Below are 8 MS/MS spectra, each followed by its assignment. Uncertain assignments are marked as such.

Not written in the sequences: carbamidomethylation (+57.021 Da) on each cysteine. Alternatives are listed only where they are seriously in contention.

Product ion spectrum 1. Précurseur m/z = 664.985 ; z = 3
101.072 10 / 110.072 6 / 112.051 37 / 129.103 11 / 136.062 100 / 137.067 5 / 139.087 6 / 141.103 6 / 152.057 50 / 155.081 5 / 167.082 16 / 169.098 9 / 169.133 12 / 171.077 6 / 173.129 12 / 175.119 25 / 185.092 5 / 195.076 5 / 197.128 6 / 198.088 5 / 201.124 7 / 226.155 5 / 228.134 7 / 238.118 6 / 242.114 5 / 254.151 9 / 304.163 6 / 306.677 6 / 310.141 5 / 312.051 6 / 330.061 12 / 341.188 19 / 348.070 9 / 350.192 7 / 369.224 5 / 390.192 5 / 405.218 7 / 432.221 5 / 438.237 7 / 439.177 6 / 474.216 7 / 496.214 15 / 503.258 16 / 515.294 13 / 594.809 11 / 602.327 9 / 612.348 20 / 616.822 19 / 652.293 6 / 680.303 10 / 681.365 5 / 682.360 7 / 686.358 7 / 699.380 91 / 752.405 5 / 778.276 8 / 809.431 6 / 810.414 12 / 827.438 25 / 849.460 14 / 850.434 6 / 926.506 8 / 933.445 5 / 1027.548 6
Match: TSAANS(ph)PSVATVQPVAQER
Certainty: moderate, 65%
Alternatives: TS(ph)AANSPSVATVQPVAQER, very weak, 20%; TSAANSPS(ph)VATVQPVAQER, very weak, 10%; T(ph)SAANSPSVATVQPVAQER, very weak, 5%
Same sequence; the site is what is uncertain.
From protein: General negative regulator of transcription subunit (NCU03855, V5IKZ2)
What each peak is (best match):
  101.072 Imm-Q
  171.077 b2-H2O
  175.119 y1
  242.114 b3-H2O
  304.163 y2
  341.188 y6-H2O²⁺
  350.192 y6²⁺
  405.218 y7-H2O²⁺
  432.221 y3
  503.258 y4
  602.327 y5
  681.365 y6-H2O
  699.380 y6
  778.276 b8-H2O
  809.431 y7-H2O
  810.414 y7-NH3
  827.438 y7
  926.506 y8
  1027.548 y9

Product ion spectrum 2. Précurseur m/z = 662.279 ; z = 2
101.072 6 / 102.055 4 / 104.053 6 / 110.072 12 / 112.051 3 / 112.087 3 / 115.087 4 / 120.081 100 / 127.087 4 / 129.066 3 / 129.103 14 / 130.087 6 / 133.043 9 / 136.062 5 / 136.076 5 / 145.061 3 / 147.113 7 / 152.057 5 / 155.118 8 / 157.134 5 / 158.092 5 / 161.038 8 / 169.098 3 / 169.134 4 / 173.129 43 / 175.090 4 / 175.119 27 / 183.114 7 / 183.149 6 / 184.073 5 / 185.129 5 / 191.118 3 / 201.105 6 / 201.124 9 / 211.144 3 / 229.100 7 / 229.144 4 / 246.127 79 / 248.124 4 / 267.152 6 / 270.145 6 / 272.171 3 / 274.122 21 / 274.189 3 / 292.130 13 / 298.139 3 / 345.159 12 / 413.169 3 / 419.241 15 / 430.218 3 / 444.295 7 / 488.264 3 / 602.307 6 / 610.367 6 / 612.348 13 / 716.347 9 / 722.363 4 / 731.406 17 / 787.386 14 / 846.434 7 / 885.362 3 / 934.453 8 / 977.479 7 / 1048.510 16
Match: SGFFANNS(ph)PFR
Certainty: very strong, 99%
Explained intensity: 35%; From protein: SH3 domain-containing protein (NCU10905, A7UWG5)
What each peak is:
  112.087 Imm-R-NH3
  120.081 Imm-F
  145.061 b2
  158.092 y1-NH3
  175.119 y1
  274.122 b3-H2O
  292.130 b3
  419.241 y3
  488.264 y4-H3PO4
  602.307 y5-H3PO4
  716.347 y6-H3PO4
  787.386 y7-H3PO4
  885.362 y7
  934.453 y8-H3PO4

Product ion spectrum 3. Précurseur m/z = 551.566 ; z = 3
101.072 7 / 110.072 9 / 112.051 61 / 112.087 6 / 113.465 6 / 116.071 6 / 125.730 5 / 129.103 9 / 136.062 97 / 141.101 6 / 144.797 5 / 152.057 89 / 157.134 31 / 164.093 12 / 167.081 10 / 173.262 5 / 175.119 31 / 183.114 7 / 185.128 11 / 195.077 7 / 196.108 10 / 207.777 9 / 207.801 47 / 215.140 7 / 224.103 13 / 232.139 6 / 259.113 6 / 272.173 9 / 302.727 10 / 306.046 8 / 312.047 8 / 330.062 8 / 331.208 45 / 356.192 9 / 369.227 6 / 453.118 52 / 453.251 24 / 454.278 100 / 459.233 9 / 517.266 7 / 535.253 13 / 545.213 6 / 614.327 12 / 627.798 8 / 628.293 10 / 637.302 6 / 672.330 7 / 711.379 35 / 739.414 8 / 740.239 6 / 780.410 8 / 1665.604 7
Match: LAQS(ph)ASHS(ph)PPADVGR
Certainty: strong, 85%
Alternatives: LAQSAS(ph)HS(ph)PPADVGR, very weak, 15%
Same sequence; the site is what is uncertain.
Explained intensity: 27%; From protein: Nitrogen catabolic enzyme regulatory protein (nit-2, P19212)
What each peak is (best match):
  101.072 Imm-Q
  110.072 Imm-H
  112.087 Imm-R-NH3
  157.134 a2
  175.119 y1
  185.128 b2
  232.139 y2
  331.208 y3
  356.192 y7²⁺
  453.251 b5-H3PO4
  459.233 y9-H3PO4²⁺
  517.266 y5
  614.327 y6
  711.379 y7
  780.410 y8-H3PO4

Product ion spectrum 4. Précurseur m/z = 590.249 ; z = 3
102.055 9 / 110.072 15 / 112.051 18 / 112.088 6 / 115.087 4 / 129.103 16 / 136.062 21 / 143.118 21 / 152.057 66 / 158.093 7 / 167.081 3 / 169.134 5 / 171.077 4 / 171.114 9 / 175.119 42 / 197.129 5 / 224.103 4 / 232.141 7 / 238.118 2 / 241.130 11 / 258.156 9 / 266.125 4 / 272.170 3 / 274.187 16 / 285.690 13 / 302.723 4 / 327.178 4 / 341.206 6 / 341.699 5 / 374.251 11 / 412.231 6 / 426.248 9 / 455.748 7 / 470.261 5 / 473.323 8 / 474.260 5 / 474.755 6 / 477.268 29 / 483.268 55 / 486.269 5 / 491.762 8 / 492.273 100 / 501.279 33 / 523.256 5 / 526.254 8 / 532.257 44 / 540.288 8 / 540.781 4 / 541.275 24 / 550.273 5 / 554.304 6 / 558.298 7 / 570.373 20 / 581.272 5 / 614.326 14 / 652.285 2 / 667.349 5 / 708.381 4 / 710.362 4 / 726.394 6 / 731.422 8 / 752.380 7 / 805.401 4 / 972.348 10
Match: EREEDS(ph)EDEPVAKR
Certainty: strong, 90%
Explained intensity: 18%; From protein: Bromodomain protein-3 (bdp-3, V5IPQ4)
What each peak is:
  102.055 a1
  112.088 Imm-R-NH3
  158.093 y1-NH3
  175.119 y1
  258.156 a2
  285.690 y5²⁺
  341.206 y6-H2O²⁺
  341.699 y6-NH3²⁺
  374.251 y3
  473.323 y4
  570.373 y5
  972.348 b8-H3PO4

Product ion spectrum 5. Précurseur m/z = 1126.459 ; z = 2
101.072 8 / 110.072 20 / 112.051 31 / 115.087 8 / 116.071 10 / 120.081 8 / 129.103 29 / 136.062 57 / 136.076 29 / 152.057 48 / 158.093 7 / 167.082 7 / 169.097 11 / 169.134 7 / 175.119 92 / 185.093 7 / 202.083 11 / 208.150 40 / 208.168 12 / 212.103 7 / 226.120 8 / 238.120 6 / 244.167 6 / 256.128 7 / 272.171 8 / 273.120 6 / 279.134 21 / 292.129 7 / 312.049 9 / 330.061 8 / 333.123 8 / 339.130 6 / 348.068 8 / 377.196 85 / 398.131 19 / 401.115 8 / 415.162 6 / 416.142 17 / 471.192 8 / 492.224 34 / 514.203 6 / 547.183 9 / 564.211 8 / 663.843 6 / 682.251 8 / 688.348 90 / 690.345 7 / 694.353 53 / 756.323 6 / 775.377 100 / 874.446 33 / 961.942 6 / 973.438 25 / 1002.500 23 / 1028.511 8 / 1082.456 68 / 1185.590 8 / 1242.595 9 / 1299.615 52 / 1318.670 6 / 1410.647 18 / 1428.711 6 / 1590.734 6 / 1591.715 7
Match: GSSSNMYQGGGGS(ph)GAVSPVDMAR
Certainty: very strong, 99%
Explained intensity: 50%; From protein: SH3 domain-containing protein (NCU10905, A7UWG5)
What each peak is:
  101.072 Imm-Q
  136.076 Imm-Y
  158.093 y1-NH3
  167.082 int(SP-H2O)
  175.119 y1
  185.093 int(SP)
  202.083 int(SN)
  292.129 int(YQ)
  333.123 int(SNM)
  377.196 y3
  415.162 b5-H2O
  416.142 b5-NH3
  492.224 y4
  547.183 b6-NH3
  564.211 b6
  688.348 y6
  775.377 y7
  874.446 y8
  1002.500 y10
  1242.595 y14-H3PO4
  1299.615 y15-H3PO4
  1590.734 y17-H3PO4

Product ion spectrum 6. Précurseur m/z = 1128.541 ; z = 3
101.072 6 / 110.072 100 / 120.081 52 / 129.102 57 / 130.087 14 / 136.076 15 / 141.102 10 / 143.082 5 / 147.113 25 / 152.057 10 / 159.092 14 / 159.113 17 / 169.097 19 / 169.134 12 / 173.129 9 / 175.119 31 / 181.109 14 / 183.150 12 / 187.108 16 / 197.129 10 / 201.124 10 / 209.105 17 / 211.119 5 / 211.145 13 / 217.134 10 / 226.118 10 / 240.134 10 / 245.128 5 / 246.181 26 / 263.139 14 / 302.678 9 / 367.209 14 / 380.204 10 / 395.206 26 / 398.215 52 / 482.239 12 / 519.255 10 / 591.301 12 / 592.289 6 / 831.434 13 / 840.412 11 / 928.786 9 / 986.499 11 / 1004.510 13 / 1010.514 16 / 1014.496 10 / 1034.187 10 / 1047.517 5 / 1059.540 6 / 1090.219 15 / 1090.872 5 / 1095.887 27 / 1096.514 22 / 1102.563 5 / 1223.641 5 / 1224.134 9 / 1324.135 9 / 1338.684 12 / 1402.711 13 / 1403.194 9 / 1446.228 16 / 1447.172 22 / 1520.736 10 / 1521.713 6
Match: SVAHSQTEAGSLIAERPRPES(ph)NPQAVTEDVK
Certainty: weak, 50%
Alternatives: SVAHSQTEAGS(ph)LIAERPRPESNPQAVTEDVK, very weak, 15%; SVAHSQTEAGSLIAERPRPESNPQAVT(ph)EDVK, very weak, 15%
Same sequence; the site is what is uncertain.
From protein: Uncharacterized protein (NCU01283, V5IMD1)
What each peak is (best match):
  101.072 Imm-Q
  110.072 Imm-H
  129.102 y1-H2O
  130.087 y1-NH3
  147.113 y1
  159.113 a2
  169.097 b2-H2O
  181.109 y3²⁺
  187.108 b2
  240.134 b3-H2O
  246.181 y2
  367.209 a4
  395.206 b4
  482.239 b5
  591.301 y5
  592.289 b6-H2O
  986.499 y9
  1059.540 y19-H3PO4²⁺
  1095.887 precursor-H3PO4³⁺
  1223.641 y23-H3PO4²⁺
  1224.134 y23-H3PO4²⁺ M+1
  1338.684 y25-H3PO4²⁺
  1402.711 y26-H3PO4²⁺
  1446.228 y27-H3PO4²⁺
  1520.736 b29-H3PO4²⁺

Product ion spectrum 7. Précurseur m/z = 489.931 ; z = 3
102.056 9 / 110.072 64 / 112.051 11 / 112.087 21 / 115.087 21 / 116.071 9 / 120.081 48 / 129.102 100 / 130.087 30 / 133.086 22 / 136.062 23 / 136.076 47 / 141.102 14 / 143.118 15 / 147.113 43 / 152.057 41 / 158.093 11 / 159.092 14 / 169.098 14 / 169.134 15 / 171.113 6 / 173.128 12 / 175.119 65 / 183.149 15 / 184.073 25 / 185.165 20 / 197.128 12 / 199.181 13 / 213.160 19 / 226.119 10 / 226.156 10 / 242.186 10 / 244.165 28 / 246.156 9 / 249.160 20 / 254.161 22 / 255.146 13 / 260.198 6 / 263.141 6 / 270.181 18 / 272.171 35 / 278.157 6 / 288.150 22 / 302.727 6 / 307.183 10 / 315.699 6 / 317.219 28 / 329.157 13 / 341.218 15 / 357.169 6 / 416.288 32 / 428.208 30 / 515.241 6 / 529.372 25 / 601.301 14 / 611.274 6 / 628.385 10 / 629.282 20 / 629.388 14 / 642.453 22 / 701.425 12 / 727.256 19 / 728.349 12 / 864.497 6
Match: RMS(ph)ASNVLIVGLK
Certainty: strong, 85%
Alternatives: RMSAS(ph)NVLIVGLK, very weak, 10%
Same sequence; the site is what is uncertain.
Explained intensity: 35%; From protein: Ubiquitin-activating enzyme E1 1 (NCU04370, Q7RWR0)
What each peak is (best match):
  112.087 Imm-R-NH3
  129.102 y1-H2O
  130.087 y1-NH3
  147.113 y1
  242.186 y2-H2O
  260.198 y2
  270.181 int(IVG)
  288.150 b2
  317.219 y3
  357.169 b3-H3PO4
  416.288 y4
  428.208 b4-H3PO4
  515.241 b5-H3PO4
  529.372 y5
  629.282 b6-H3PO4
  642.453 y6
  727.256 b6
  728.349 b7-H3PO4

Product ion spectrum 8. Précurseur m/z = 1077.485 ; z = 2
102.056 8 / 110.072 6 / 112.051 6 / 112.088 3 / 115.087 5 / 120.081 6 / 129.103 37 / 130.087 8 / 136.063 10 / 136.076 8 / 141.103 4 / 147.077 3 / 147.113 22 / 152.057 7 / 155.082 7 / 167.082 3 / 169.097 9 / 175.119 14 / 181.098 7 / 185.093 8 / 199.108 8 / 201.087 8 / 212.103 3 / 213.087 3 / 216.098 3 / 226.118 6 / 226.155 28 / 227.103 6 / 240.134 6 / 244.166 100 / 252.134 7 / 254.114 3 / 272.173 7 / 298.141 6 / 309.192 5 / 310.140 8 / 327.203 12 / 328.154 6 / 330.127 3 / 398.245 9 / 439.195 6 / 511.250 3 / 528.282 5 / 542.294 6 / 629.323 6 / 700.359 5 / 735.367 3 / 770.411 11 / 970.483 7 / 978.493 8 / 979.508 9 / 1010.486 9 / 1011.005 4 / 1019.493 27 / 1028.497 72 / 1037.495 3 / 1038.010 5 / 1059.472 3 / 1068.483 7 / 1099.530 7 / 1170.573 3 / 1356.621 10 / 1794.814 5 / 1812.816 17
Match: EIERLEAEEAGEASGSAT(ph)PK
Certainty: strong, 95%
Explained intensity: 60%; From protein: Nuclear segregation protein (NCU05304, Q7S8Z6)
What each peak is:
  102.056 a1
  112.088 Imm-R-NH3
  129.103 y1-H2O
  130.087 y1-NH3
  147.113 y1
  201.087 int(EA)
  216.098 int(ASG)
  226.155 y2-H2O
  244.166 y2
  327.203 y3-H3PO4
  398.245 y4-H3PO4
  511.250 b4-NH3
  528.282 b4
  542.294 y6-H3PO4
  629.323 y7-H3PO4
  700.359 y8-H3PO4
  770.411 b6
  970.483 b8
  1028.497 precursor-H3PO4²⁺
  1068.483 precursor-H2O²⁺
  1099.530 b9
  1170.573 b10
  1356.621 b12
  1812.816 b18-H3PO4

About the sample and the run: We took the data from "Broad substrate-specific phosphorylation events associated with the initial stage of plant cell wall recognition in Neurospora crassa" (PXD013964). Sample origin: Neurospora crassa. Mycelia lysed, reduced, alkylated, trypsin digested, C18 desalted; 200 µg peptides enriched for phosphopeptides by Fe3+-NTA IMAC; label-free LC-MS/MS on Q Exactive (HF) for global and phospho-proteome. enzyme=trypsin.